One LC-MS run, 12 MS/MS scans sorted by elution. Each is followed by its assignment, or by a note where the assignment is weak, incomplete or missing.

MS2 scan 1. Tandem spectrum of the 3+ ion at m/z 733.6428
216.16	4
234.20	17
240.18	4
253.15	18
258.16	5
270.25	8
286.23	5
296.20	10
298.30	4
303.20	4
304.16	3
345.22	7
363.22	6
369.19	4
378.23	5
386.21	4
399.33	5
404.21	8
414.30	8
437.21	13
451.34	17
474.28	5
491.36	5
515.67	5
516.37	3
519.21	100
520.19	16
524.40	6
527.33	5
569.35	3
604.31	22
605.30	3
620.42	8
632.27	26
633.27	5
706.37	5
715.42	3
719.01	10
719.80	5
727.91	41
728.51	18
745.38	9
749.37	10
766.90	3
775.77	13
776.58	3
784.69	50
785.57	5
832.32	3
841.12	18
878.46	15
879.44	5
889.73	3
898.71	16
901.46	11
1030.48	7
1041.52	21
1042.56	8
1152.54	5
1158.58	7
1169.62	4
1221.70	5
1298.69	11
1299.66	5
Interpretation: HDC(triox)DLLREQYEEEQESK
Est. probability: 0.90
Other possibilities: nothing close
Chemical formula: C88H135N25O39S; Error: -0.2 ppm; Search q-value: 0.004
Identified fragments: y2-H2O = 216.16; y2 = 234.20; b2 = 253.15; y3-H2O = 345.22; y3 = 363.22; b3-H2O = 386.21; b3 = 404.21; b7++ = 451.34; y4-NH3 = 474.28; y4 = 491.36; b4 = 519.21; b4 isotope = 520.19; a5 = 604.31; y5 = 620.42; b5 = 632.27; b5 isotope = 633.27; y11-H2O++ = 719.01; b6 = 745.38; y6 = 749.37; y12++ = 784.69; y13++ = 841.12; y7 = 878.46; y7 isotope = 879.44; y14++ = 898.71; b7 = 901.46; b8 = 1030.48; y8 = 1041.52; y8 isotope = 1042.56; y9-NH3 = 1152.54; b9 = 1158.58; y9 = 1169.62; y10 = 1298.69; y10 isotope = 1299.66

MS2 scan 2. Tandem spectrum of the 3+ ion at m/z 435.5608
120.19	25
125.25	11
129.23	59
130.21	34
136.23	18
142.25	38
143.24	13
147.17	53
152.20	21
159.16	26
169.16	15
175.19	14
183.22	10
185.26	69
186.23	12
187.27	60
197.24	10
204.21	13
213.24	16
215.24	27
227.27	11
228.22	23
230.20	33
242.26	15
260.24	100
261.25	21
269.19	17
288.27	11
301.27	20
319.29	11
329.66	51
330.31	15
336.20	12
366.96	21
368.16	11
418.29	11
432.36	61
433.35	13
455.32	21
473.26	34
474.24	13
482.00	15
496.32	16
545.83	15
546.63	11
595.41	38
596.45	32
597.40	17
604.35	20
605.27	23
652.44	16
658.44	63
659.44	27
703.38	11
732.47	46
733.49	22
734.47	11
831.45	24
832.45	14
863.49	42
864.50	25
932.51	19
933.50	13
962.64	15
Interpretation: LTGAVMHYGN(deam)LK
Est. probability: 0.98
Other possibilities: nothing close
Chemical formula: C58H93N15O17S; Error: +0.9 ppm; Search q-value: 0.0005
Identified fragments: y1-H2O = 129.23; Y immonium = 136.23; y1 = 147.17; a2 = 187.27; b2-H2O = 197.24; b2 = 215.24; y2-H2O = 242.26; y2 = 260.24; y6++ = 366.96; y4 = 432.36; y4 isotope = 433.35; y8++ = 482.00; y10++ = 545.83; y5 = 595.41; y6 = 732.47; y6 isotope = 733.49; y7 = 863.49; y7 isotope = 864.50; y8 = 962.64

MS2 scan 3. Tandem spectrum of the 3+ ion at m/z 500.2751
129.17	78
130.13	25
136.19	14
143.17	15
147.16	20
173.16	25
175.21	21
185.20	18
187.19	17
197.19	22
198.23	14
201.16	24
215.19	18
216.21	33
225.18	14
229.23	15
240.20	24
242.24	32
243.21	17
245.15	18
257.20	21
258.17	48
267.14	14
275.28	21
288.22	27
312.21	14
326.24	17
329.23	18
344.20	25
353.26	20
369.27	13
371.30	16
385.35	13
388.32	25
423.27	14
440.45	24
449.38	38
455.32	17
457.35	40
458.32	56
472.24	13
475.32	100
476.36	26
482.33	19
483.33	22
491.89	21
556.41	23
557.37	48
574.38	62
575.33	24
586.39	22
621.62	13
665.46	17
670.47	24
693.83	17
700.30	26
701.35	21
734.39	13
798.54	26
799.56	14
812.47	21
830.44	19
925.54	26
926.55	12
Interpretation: SKQLEDE(-h2o)LVSLQK
Est. probability: 0.50
Other possibilities: SKQLED(-h2o)ELVSLQK 0.30
Identified fragments (best match): y1-H2O = 129.17; y1 = 147.16; b2 = 216.21; y2-H2O = 257.20; y2-NH3 = 258.17; y2 = 275.28; b3-H2O = 326.24; b3 = 344.20; y3-NH3 = 371.30; y3 = 388.32; b4 or y8++ = 457.35; y4-NH3 = 458.32; y4 = 475.32; y4 isotope = 476.36; b10++ or y5-H2O = 556.41; y5-NH3 = 557.37; y5 = 574.38; y5 isotope = 575.33; b5 = 586.39; y7 = 798.54; y7 isotope = 799.56; b7 = 812.47; b8 = 925.54; b8 isotope = 926.55

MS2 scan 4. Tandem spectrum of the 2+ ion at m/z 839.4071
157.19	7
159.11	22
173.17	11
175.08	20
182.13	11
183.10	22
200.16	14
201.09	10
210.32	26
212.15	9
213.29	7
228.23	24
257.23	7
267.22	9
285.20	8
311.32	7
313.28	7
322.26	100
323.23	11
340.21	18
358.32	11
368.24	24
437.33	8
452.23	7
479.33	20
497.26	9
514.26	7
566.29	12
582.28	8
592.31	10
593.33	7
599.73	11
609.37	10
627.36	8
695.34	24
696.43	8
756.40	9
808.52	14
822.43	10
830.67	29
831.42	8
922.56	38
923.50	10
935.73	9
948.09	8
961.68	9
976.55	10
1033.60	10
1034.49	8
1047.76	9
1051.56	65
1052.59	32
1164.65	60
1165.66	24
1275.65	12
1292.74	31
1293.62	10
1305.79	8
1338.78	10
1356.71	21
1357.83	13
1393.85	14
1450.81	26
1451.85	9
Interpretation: (fo)-KAGTQIENIEEDFR
Est. probability: 0.85
Other possibilities: nothing close
Chemical formula: C71H112N20O27; Error: -0.6 ppm; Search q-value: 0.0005
Identified fragments: y1 = 175.08; a2 = 200.16; b2 = 228.23; a3 = 257.23; b3-H2O = 267.22; b3 = 285.20; y2 = 322.26; a4 = 358.32; b4-H2O = 368.24; y3 = 437.33; b5-NH3 = 497.26; b5 = 514.26; y4 = 566.29; b6-H2O = 609.37; b6 = 627.36; y5 = 695.34; y5 isotope = 696.43; b7 = 756.40; y6 = 808.52; prec-H2O++ = 830.67; y7 = 922.56; y7 isotope = 923.50; y8 = 1051.56; y8 isotope = 1052.59; y9 = 1164.65; y9 isotope = 1165.66; y10-NH3 = 1275.65; y10 = 1292.74; y10 isotope = 1293.62; b12-H2O = 1338.78; b12 = 1356.71; b12 isotope = 1357.83; y11 = 1393.85; y12 = 1450.81; y12 isotope = 1451.85

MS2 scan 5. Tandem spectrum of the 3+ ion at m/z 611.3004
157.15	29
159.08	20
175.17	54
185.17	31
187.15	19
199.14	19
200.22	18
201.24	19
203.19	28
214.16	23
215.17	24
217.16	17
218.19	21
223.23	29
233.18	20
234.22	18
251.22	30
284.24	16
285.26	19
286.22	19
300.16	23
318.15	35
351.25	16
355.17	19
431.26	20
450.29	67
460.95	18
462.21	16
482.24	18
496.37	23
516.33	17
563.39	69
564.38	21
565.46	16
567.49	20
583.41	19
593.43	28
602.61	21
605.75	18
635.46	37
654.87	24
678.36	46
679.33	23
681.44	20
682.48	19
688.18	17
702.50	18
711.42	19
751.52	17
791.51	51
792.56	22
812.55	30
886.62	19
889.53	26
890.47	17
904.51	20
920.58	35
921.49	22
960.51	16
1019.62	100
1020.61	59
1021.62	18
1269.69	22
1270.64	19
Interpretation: (fo)-ANVHIPNDMMNHVLAK
Est. probability: 0.85
Other possibilities: nothing close
Chemical formula: C78H126N24O23S2; Error: -4.1 ppm; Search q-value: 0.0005
Identified fragments: y2-NH3 = 201.24; b2 = 214.16; y2 = 218.19; y5++ = 284.24; a3 = 285.26; b4 = 450.29; b5 = 563.39; b5 isotope = 564.38; y5 = 567.49; y11++ = 635.46; y6 = 681.44; b13++ or y13-H2O++ = 751.52; y7 = 812.55; b8 = 889.53; b8 isotope = 890.47; y11 = 1269.69; y11 isotope = 1270.64

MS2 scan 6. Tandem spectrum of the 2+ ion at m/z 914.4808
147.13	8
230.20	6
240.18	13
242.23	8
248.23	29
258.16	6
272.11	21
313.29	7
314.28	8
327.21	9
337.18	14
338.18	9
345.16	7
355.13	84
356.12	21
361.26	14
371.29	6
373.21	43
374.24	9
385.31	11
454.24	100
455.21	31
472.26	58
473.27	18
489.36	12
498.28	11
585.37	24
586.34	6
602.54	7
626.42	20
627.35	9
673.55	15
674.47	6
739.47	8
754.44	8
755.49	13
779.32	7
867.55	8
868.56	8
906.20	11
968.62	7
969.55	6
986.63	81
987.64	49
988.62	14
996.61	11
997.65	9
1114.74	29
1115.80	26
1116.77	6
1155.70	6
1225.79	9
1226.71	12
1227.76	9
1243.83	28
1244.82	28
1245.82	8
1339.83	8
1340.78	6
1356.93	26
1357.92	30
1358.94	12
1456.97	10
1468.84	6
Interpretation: (fo)-NETVIEKPTDALQITK
Est. probability: 0.90
Other possibilities: nothing close
Chemical formula: C79H134N20O29; Error: -8.5 ppm; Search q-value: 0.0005
Identified fragments: y1 = 147.13; y2-H2O = 230.20; y2 = 248.23; b2 = 272.11; a3 = 345.16; b3-H2O = 355.13; y3 = 361.26; b3 = 373.21; b3 isotope = 374.24; b4-H2O = 454.24; b4-H2O isotope = 455.21; b4 = 472.26; b4 isotope = 473.27; y4 = 489.36; b5 = 585.37; b5 isotope = 586.34; y5 = 602.54; y6 = 673.55; y6 isotope = 674.47; y14++ = 779.32; y9-H2O = 968.62; y9 = 986.63; y9 isotope = 987.64; y10 = 1114.74; y10 isotope = 1115.80; b10 = 1155.70; y11-H2O = 1225.79; b11 = 1226.71; b11 isotope = 1227.76; y11 = 1243.83; y12 = 1356.93

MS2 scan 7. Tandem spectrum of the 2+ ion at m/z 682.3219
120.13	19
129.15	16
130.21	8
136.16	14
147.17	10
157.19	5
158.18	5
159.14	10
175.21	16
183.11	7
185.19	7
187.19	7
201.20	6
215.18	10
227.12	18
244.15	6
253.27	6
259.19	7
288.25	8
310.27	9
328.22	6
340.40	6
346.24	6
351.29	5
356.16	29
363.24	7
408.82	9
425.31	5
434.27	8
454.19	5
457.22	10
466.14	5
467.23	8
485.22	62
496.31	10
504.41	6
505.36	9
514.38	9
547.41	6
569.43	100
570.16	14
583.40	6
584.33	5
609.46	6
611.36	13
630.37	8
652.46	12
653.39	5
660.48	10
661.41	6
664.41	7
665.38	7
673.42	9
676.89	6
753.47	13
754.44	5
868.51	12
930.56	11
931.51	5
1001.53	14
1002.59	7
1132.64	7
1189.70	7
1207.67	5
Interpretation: ED(-h2o)LRDTFAAMGR
Est. probability: 0.75
Other possibilities: E(-h2o)DLRDTFAAMGR 0.15
Identified fragments (best match): F immonium = 120.13; y1-H2O = 157.19; y1-NH3 = 158.18; y1 = 175.21; y2-NH3 = 215.18; b2 = 227.12; y3-NH3 = 346.24; y3 = 363.24; y4 = 434.27; b4 = 496.31; y5 = 505.36; y10++ = 569.43; a5 = 583.40; b5 = 611.36; y6 = 652.46; y6 isotope = 653.39; prec-H2O++ = 673.42; y7 = 753.47; y7 isotope = 754.44; y8 = 868.51; b8 = 930.56; b8 isotope = 931.51; b9 = 1001.53; b9 isotope = 1002.59; b10 = 1132.64; b11 = 1189.70

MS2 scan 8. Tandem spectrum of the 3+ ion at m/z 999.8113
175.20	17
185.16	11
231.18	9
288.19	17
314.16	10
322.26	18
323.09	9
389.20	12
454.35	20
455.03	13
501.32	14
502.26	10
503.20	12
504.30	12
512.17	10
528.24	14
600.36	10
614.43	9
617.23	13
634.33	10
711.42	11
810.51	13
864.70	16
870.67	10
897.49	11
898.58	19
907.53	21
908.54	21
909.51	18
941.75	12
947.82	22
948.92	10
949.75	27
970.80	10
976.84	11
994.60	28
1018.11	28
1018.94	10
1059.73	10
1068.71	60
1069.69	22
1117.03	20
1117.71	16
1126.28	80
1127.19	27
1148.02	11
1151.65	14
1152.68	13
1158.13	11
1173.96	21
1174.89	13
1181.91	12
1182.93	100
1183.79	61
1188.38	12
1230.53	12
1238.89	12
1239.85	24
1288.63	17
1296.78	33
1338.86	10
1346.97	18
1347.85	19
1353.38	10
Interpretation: none found

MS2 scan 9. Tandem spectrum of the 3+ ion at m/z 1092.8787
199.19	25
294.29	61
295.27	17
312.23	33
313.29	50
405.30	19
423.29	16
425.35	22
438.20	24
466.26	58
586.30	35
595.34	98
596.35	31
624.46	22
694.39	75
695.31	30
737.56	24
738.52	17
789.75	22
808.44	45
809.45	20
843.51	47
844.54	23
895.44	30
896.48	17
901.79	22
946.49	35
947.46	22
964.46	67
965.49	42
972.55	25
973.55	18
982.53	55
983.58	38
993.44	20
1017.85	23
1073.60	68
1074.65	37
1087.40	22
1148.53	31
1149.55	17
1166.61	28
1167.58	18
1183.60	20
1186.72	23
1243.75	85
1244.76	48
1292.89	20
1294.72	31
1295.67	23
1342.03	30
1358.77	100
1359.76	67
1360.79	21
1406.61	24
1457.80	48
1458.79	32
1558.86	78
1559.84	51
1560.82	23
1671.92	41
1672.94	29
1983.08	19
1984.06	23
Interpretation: (fo)-NWHEVNSSPSKPTILTVDGLTEGSLYEFK
Est. probability: 0.80
Other possibilities: nothing close
Identified fragments: y2 = 294.29; b2-NH3 = 312.23; y3 = 423.29; a3 = 438.20; b3 = 466.26; y4 = 586.30; b4 = 595.34; b4 isotope = 596.35; b5 = 694.39; b5 isotope = 695.31; b6 = 808.44; b6 isotope = 809.45; y7 = 843.51; y7 isotope = 844.54; b7 = 895.44; b7 isotope = 896.48; b16-H2O++ = 901.79; b8-H2O = 964.46; b8-H2O isotope = 965.49; y8 = 972.55; y8 isotope = 973.55; b8 = 982.53; b8 isotope = 983.58; b18++ = 1017.85; y9 = 1073.60; y9 isotope = 1074.65; y21++ or b10-H2O = 1148.53; b10 = 1166.61; b10 isotope = 1167.58; y10 = 1186.72; y11 = 1243.75; y11 isotope = 1244.76; b11 = 1294.72; b11 isotope = 1295.67; y25++ = 1342.03; y12 = 1358.77; y12 isotope = 1359.76; y26++ = 1406.61; y13 = 1457.80; y13 isotope = 1458.79; y14 = 1558.86; y14 isotope = 1559.84; y15 = 1671.92; y15 isotope = 1672.94; y18 = 1983.08; y18 isotope = 1984.06

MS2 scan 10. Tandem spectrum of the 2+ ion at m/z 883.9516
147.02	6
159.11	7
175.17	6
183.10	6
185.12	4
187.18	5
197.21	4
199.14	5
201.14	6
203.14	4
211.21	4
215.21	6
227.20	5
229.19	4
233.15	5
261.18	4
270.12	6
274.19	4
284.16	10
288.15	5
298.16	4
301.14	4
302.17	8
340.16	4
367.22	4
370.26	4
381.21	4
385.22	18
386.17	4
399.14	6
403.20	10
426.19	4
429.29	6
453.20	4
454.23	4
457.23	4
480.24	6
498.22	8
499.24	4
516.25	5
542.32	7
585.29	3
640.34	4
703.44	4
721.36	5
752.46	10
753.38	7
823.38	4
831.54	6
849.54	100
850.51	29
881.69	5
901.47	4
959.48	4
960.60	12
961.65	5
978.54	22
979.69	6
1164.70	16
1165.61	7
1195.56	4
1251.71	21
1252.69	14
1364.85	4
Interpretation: unknown

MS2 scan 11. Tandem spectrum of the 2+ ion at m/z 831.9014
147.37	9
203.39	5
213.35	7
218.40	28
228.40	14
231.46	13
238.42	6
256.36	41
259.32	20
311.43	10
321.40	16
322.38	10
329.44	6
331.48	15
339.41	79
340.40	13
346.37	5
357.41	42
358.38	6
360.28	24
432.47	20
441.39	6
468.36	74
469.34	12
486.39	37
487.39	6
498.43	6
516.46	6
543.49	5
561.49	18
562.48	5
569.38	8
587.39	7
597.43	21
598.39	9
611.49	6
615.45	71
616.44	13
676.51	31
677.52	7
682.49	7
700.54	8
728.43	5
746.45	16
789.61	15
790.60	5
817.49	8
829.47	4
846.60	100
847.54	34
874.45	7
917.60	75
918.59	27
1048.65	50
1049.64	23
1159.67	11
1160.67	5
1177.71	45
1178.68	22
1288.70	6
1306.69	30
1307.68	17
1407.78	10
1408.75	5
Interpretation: (fo)-NLTEEMAGLDETIAK
Est. probability: 0.90
Other possibilities: nothing close
Chemical formula: C69H115N17O28S; Error: +3.9 ppm; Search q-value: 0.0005
Identified fragments: y1 = 147.37; y2 = 218.40; a2 = 228.40; b2 = 256.36; a3 = 329.44; y3 = 331.48; b3-H2O = 339.41; b3 = 357.41; b3 isotope = 358.38; y4 = 432.47; b4-H2O = 468.36; b4 = 486.39; b4 isotope = 487.39; y5-H2O = 543.49; y5 = 561.49; y5 isotope = 562.48; a5 = 587.39; b5-H2O = 597.43; b5 = 615.45; b5 isotope = 616.44; y6 = 676.51; y6 isotope = 677.52; b6-H2O = 728.43; b6 = 746.45; y7 = 789.61; y7 isotope = 790.60; b7 = 817.49; y8 = 846.60; y8 isotope = 847.54; b8 = 874.45; y9 = 917.60; y9 isotope = 918.59; y10 = 1048.65; y10 isotope = 1049.64; y11-H2O = 1159.67; y11 = 1177.71; y11 isotope = 1178.68; y12-H2O = 1288.70; y12 = 1306.69; y12 isotope = 1307.68; y13 = 1407.78; y13 isotope = 1408.75

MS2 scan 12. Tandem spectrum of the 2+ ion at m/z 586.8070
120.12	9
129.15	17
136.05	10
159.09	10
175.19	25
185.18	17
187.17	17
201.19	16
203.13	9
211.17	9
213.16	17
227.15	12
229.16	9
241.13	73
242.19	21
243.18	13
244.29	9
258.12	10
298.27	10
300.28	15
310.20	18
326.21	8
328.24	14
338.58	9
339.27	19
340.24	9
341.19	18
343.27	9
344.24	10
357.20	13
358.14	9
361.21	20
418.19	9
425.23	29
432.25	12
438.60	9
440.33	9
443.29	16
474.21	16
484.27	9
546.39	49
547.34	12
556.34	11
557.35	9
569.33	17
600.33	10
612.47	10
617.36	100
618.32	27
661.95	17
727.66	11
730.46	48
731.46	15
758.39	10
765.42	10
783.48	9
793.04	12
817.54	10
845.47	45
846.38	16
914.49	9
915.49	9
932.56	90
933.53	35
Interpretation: (fo)-LVSDIANAWR
Est. probability: 0.85
Other possibilities: nothing close
Chemical formula: C52H81N15O16; Error: +0.7 ppm; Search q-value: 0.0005
Identified fragments: W immonium = 159.09; y1 = 175.19; a2 = 213.16; b2 = 241.13; a3 = 300.28; b3-H2O = 310.20; b3 = 328.24; y2-H2O = 343.27; y2-NH3 = 344.24; y2 = 361.21; b4-H2O = 425.23; y3 = 432.25; b4 = 443.29; y4 = 546.39; y4 isotope = 547.34; b5 = 556.34; y5-NH3 = 600.33; y5 = 617.36; y5 isotope = 618.32; y6 = 730.46; y6 isotope = 731.46; y7 = 845.47; y7 isotope = 846.38; y8-H2O = 914.49; y8 = 932.56; y8 isotope = 933.53

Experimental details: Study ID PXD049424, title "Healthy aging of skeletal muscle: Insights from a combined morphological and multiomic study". Taxonomy: Homo sapiens. Conditions of this sample: material: skeletal muscle biopsy; clinical group: healthy (no neuromuscular disorder); extract: whole tissue protein lysate, tryptic digest. Digestion was done with trypsin. Recorded with HCD fragmentation (instrument: Orbitrap Fusion Lumos). Expect fragment mass errors of up to 0.5 m/z.